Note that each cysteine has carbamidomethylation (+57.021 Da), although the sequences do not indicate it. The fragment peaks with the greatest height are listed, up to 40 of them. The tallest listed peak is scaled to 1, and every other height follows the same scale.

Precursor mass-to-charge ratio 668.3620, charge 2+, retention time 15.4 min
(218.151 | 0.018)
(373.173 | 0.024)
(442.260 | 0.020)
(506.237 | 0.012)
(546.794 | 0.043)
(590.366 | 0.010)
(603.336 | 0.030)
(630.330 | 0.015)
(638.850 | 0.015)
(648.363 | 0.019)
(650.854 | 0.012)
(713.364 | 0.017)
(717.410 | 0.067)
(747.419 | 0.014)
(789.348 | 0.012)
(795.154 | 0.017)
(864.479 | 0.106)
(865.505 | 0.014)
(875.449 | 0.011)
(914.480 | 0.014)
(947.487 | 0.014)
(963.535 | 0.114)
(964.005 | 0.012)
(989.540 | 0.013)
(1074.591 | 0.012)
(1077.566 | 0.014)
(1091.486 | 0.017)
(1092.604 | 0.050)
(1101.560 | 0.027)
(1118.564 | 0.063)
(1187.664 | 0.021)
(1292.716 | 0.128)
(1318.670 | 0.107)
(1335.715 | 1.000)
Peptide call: (carb)-SLEVFEKLEAK
P(correct): 0.80
Other contenders: other [0.20]
Measured neutral mass: 1334.709 Da
Explained peaks: 218.15 is y2 | 373.17 is b3 | 442.26 is y4-18 | 546.79 is y9^2+ | 603.34 is y10^2+ | 717.41 is y6 | 864.48 is y7 | 963.54 is y8 | 989.54 is b8 | 1074.59 is y9-18 | 1092.60 is y9 | 1101.56 is b9-17 | 1118.56 is b9 | 1187.66 is y10-18 | 1335.72 is precursor

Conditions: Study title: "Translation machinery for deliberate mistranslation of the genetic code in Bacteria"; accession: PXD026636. Biological source: Escherichia coli. Affinity-purified GFP-mCherry from E. coli; reduction, alkylation, trypsin and chymotrypsin digestion; nanoElute nanoLC on 15 cm C18 column, 21 min gradient; timsTOF Pro with trapped ion mobility. Sample details: material: affinity-purified GFP-mCherry reporter protein; extract: trypsin and chymotrypsin digest. The digest was prepared with trypsin. Spectra from timsTOF Pro.